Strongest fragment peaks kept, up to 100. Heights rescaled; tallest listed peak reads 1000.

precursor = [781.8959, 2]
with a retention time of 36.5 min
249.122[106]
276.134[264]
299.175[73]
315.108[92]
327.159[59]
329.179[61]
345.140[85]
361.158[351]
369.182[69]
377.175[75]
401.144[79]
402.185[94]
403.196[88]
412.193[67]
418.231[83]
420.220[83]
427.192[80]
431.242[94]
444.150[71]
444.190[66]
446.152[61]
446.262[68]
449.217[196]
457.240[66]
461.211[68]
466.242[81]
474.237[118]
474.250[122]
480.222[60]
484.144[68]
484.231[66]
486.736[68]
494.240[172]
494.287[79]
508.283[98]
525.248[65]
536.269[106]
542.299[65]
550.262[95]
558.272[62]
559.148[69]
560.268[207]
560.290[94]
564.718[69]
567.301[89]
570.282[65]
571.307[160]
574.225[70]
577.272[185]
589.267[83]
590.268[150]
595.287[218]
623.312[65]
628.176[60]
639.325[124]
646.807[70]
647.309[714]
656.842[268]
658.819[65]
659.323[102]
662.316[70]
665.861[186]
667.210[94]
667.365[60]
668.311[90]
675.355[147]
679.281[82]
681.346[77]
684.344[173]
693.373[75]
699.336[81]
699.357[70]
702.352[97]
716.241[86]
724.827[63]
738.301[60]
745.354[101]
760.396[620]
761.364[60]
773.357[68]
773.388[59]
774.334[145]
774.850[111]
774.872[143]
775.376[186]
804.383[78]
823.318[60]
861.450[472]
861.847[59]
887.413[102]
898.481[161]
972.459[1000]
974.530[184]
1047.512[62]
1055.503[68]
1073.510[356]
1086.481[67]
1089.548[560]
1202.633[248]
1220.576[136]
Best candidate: MTQIDLTLSENAAR
Confidence in the match: 50%
Lower-ranked matches: MTQLDLTLSENAAR 50%
Neutral mass: 1561.777 Da
Fragment annotation for the leading candidate: 647.309 -> y6, 760.396 -> y7, 1089.548 -> y10, 861.450 -> y8, 361.158 -> b3, 656.842 -> y12-H2O++, 1202.633 -> y11, 560.268 -> y5, 665.861 -> y12++, 974.530 -> y9, 684.344 -> b6-H2O, 898.481 -> b8-H2O, 474.237 -> b4, 536.269 -> y10-H2O++, 702.352 -> b6, 431.242 -> y4, 589.267 -> b5, 773.388 -> prec-NH3++

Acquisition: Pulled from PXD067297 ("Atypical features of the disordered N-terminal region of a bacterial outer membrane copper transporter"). Origin (species): Caulobacter vibrioides NA1000. Protein digestion was performed with trypsin. Acquisition instrument: timsTOF Pro.